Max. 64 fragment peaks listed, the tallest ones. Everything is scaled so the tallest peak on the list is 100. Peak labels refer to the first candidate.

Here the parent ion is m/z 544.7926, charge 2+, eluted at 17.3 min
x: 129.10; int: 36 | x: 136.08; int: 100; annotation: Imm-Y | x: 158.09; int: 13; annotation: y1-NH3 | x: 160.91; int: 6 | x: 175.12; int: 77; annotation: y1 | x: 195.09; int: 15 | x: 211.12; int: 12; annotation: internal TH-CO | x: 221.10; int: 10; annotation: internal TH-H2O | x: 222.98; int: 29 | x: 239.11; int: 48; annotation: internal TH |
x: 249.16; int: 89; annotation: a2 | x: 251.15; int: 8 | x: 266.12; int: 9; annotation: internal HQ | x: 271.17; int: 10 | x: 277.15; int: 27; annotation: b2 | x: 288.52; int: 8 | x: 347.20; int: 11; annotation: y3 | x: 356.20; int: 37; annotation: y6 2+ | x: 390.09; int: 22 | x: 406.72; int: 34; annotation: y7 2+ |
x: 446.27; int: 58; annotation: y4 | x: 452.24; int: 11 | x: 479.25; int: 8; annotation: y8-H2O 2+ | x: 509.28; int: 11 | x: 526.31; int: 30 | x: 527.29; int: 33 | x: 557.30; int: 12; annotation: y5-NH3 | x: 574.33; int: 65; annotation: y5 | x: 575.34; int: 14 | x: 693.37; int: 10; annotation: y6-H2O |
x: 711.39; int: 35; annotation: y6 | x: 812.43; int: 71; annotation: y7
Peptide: LYTHQVATR
Conf.: 0.99
Chemical formula: C48H77N15O14
Calculated monoisotopic mass: 1087.5774 Da
Explained intensity: 76%
Backbone bonds with an ion: 6 of 8
Organism: Mus musculus
Precursor neutral mass: 1087.571 Da
Order not fixed by the main ion series: L1-Y2, A7-T8

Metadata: The origin of the sample is Mus musculus. Sample conditions: material: male germ cells; fraction: fraction 4. Proteins were digested with trypsin. Acquisition details: instrument Q Exactive HF, fragmentation HCD.